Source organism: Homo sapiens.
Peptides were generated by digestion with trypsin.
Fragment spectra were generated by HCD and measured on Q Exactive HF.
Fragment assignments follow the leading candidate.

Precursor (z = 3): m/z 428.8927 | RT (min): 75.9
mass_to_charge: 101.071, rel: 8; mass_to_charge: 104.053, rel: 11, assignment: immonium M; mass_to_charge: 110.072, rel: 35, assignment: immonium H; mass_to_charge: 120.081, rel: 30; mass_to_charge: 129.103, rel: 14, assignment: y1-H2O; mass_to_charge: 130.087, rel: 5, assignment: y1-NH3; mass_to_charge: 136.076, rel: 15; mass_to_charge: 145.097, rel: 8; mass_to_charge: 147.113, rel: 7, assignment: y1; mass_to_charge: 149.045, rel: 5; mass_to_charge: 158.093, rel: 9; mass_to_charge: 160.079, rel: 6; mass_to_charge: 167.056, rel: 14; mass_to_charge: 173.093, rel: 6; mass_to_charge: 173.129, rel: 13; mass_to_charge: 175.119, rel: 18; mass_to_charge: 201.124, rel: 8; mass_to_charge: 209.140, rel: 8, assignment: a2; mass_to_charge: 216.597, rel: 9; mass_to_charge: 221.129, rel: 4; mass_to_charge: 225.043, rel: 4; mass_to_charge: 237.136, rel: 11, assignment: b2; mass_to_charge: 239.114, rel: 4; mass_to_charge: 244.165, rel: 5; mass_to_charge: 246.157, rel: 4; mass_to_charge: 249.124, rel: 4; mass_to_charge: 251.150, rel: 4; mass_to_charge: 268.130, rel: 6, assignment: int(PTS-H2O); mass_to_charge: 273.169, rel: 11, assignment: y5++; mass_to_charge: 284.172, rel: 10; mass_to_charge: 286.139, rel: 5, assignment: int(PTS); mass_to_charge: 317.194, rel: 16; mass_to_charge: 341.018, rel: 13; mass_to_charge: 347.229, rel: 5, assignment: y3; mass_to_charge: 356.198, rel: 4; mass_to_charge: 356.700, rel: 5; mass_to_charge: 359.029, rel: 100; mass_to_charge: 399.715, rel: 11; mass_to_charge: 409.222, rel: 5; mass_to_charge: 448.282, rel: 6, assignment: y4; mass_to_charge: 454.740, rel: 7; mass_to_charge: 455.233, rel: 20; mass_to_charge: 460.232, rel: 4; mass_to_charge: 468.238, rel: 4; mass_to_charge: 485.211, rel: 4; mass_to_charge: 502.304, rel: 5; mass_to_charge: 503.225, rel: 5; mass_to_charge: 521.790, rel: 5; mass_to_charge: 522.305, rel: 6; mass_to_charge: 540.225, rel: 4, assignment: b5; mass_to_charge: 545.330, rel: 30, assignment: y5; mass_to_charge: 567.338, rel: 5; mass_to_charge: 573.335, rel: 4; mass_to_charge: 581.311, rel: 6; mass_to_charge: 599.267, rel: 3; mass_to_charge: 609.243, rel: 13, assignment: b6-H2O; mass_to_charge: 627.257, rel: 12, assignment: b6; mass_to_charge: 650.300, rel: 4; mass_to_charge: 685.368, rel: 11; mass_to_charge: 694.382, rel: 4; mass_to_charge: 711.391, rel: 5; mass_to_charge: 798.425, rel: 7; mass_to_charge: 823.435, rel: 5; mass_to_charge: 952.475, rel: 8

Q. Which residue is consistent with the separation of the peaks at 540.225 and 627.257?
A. The gap is 87.032, which matches serine (S), residue mass 87.032.

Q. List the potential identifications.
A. HVMDGSLPTSLK [99%]
Probable second peptide in the scan: NAIHTFVQSGSHLAAR (4+), giving 175.119 y1, 246.157 y2, 317.194 y3, 567.338 y5, 711.391 y7, 798.425 y8